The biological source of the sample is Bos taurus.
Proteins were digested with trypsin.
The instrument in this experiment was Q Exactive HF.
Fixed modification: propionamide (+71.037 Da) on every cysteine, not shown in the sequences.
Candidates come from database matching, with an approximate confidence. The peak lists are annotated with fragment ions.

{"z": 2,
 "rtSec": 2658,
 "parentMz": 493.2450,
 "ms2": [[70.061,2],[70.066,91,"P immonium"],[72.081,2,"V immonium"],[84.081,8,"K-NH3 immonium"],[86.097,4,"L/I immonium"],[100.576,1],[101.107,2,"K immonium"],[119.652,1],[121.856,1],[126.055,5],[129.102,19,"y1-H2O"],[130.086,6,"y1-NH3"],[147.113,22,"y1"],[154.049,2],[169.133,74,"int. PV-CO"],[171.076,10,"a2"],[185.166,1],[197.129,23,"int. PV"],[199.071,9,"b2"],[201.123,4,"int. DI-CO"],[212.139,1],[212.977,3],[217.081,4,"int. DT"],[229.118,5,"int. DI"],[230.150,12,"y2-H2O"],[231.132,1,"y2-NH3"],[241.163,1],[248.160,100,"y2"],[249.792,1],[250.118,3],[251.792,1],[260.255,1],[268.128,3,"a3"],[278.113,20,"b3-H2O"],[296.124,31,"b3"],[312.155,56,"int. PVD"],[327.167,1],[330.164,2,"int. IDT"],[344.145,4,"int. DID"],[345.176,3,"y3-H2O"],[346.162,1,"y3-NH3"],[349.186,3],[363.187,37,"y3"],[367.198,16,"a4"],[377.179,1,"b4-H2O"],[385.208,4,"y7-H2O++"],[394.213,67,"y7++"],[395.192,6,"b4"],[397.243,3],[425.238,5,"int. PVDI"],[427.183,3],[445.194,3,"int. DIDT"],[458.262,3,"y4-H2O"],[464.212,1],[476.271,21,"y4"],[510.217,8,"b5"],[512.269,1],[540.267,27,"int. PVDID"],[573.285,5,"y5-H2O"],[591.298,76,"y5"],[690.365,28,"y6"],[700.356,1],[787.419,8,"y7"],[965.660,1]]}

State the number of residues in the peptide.
9 residues.

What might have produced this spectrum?
[Gln->pyro-Glu]-QSPVDIDTK
Posterior probability: 99%

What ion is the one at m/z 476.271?
The signal at m/z 476.271 corresponds to y4, namely the last 4 residues (IDTK), charge 1+.

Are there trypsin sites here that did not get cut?
None were missed.

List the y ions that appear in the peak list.
y1, y2, y3, y4, y5, y6 and y7.

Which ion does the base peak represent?
m/z 248.160, ion y2, the last 2 residues (TK), charge 1+.